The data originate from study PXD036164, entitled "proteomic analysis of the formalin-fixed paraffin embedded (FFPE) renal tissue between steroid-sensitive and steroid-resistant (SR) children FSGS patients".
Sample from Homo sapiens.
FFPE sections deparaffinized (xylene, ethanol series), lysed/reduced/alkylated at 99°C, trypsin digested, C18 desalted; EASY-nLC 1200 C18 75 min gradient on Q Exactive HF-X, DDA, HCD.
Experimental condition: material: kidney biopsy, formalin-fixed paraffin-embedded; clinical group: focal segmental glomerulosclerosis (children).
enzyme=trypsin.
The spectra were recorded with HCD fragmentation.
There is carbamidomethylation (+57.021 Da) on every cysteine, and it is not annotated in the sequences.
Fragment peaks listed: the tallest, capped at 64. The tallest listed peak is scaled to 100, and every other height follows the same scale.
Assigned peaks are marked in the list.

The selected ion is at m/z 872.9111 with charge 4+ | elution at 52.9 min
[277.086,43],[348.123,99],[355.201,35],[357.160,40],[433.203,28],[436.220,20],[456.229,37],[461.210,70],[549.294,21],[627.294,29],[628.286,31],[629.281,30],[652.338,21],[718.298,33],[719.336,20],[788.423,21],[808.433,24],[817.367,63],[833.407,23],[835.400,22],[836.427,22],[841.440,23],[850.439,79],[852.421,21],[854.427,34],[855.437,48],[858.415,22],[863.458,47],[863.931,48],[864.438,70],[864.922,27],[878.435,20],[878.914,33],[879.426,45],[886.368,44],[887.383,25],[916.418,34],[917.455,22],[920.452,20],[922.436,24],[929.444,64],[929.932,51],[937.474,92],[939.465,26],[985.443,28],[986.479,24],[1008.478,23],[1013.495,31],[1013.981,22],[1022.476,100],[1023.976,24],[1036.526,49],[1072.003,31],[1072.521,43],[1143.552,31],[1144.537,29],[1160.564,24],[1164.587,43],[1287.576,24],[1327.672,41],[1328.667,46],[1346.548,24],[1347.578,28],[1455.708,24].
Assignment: none found
Precursor neutral mass: 3487.615 Da